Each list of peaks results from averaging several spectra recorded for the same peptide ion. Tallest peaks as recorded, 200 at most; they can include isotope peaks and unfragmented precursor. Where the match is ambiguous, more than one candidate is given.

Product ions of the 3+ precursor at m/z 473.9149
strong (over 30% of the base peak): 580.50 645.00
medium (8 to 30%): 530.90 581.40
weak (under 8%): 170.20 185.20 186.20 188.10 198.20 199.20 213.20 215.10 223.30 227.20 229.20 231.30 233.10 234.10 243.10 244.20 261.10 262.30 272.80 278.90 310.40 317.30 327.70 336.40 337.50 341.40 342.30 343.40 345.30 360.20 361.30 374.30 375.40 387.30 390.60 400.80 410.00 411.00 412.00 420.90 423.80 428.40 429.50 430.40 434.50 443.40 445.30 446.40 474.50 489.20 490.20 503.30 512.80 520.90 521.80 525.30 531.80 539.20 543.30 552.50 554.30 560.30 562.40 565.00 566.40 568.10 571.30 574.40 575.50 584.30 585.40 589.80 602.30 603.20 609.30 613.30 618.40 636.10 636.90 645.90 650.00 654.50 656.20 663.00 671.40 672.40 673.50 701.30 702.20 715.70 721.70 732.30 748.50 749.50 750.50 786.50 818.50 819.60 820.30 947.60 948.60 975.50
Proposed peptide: MEVLEFPEAARK, probability 0.99
PTMs: none | Calculated mass: 1418.7228 Da | Matched intensity: 80% | Cleavages seen: 7 of 11 | From protein: Putative leucine--tRNA ligase, cytoplasmic (lrs1, Q10490) | Location: 291-302 | Stretches of unproven order: L4-E5, A9-K12
Peak identities:
y10²⁺	580.50
y11²⁺	645.00
y9²⁺	530.90
b2	261.10
y6²⁺	336.40
y7²⁺	410.00
a2	233.10
y6	671.40
b3	360.20
y11-H2O²⁺	636.10
y4	445.30
y5	574.40
y6 iso1	672.40
y4 iso1	446.40
y5 iso1	575.50
b3 iso1	361.30

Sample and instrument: Sample species: Schizosaccharomyces pombe. Peptides were fragmented with CID. Fragments were measured at unit resolution, so match them within 0.5 m/z.